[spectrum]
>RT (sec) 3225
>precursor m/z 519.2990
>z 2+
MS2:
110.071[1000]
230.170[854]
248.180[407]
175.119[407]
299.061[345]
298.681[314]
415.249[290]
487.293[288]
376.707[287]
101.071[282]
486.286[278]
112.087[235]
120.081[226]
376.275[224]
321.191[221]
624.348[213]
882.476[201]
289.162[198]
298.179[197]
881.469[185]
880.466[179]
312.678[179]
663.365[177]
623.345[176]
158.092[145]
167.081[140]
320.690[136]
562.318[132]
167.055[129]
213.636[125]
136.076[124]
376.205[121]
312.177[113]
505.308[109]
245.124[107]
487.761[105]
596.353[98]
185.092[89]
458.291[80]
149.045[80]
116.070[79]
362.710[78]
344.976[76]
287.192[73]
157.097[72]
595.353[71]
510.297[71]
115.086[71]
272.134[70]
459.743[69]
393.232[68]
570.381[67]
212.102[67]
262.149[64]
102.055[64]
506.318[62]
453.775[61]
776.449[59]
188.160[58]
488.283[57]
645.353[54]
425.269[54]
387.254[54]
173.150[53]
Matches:
  [+229.1629]-GQFTLSR (50%)
  [+229.1629]-GQFTISR (50%)
Measured neutral mass: 1036.583 Da
Peak identities under the best match:
- 175.119: y1
- 262.149: y2
- 623.345: y5
- 312.177: y5++
- 376.205: y6++
- 287.192: b1
- 415.249: b2
- 562.318: b3
- 663.365: b4
- 776.449: b5
- 158.092: y1-NH3
- 245.124: y2-NH3
- 645.353: b4-H2O
- 387.254: a2
- 510.297: p-H2O++
- 101.071: imm Q
- 112.087: imm R-NH3
- 120.081: imm F
- 230.170: whole tag

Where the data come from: The sample analysed here came from Canis lupus. Recorded for this sample: material: serum. enzyme=trypsin. Instrument = Q Exactive.